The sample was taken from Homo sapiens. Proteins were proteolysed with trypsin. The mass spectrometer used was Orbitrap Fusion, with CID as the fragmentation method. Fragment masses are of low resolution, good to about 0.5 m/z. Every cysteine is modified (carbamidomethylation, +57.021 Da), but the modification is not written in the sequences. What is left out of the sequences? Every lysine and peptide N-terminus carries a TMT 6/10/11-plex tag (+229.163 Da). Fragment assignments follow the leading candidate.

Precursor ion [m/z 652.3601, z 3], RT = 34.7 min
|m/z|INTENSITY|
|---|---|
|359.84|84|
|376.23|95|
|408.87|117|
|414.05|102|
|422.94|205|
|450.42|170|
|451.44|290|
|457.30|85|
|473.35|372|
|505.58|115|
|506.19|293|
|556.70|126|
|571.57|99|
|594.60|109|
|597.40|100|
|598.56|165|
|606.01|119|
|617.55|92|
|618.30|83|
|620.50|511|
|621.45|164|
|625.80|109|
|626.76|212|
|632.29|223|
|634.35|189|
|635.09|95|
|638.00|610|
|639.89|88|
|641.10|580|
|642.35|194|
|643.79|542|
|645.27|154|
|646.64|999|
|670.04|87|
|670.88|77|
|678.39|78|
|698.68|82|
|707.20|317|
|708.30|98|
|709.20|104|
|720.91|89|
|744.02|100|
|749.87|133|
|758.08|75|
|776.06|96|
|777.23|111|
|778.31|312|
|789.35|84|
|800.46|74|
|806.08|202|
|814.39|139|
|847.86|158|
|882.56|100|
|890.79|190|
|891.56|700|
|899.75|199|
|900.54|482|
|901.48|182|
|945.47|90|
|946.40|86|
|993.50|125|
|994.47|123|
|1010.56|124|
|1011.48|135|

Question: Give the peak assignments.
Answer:
* 814.39 = y7
* 1010.56 = y9
* 749.87 = y13++
* 620.50 = b4
* 707.20 = b5
* 422.94 = b6++
* 945.47 = b7
* 473.35 = b7++
* 571.57 = b9++
* 778.31 = b13++
* 457.30 = b3 or y8++
* 646.64 = precursor-H2O+++
* 621.45 = b4 isotope
* 708.30 = b5 isotope

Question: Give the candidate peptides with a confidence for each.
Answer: GGIYSHTPVSLGRPER
Probability: 0.99

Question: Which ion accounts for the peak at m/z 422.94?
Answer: m/z 422.94 represents b6++, namely the first 6 residues (GGIYSH), charge 2+.

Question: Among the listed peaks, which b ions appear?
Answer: b4, b5, b6, b7, b9 and b13.